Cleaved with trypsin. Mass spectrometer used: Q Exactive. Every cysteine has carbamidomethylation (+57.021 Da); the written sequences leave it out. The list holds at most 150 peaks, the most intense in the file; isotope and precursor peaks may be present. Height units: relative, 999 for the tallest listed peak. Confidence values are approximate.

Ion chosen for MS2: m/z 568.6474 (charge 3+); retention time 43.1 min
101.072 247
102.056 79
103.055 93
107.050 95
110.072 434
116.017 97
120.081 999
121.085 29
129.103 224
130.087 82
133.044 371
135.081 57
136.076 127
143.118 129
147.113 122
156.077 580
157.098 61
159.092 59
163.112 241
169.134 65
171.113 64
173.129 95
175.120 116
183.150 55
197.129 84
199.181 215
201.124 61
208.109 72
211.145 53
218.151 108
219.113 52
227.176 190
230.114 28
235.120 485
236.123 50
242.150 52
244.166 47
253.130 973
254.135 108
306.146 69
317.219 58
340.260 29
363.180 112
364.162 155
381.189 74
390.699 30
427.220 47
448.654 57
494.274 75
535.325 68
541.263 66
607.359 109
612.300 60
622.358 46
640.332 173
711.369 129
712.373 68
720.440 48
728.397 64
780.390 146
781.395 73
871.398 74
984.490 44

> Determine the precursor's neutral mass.
In daltons, 1702.920, from (m/z − 1.00728) × 3.

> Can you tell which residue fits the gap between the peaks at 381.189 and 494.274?
Here the gap is 113.085, a match for leucine or isoleucine (L/I) with its residue mass of 113.084.

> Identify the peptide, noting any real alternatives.
VPLSENACLLLIQPH
Reliability: 99%

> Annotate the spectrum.
| m/z | ion |
|---|---|
| 156.077 | y1 |
| 253.130 | y2 |
| 381.189 | y3 |
| 494.274 | y4 |
| 607.359 | y5 |
| 720.440 | y6 |
| 197.129 | b2 |
| 640.332 | b6 |
| 711.369 | b7 |
| 871.398 | b8 |
| 984.490 | b9 |
| 235.120 | y2-18 |
| 363.180 | y3-18 |
| 364.162 | y3-17 |
| 169.134 | a2 |
| 340.260 | internal-LLL |
| 427.220 | internal-PLSE |
| 541.263 | internal-PLSEN |
| 612.300 | internal-PLSENA |
| 101.072 | Q immonium |
| 102.056 | E immonium |
| 110.072 | H immonium |
| 133.044 | C(cam) immonium |
| 236.123 | y2-18 isotope |
| 254.135 | y2 isotope |
| 712.373 | b7 isotope |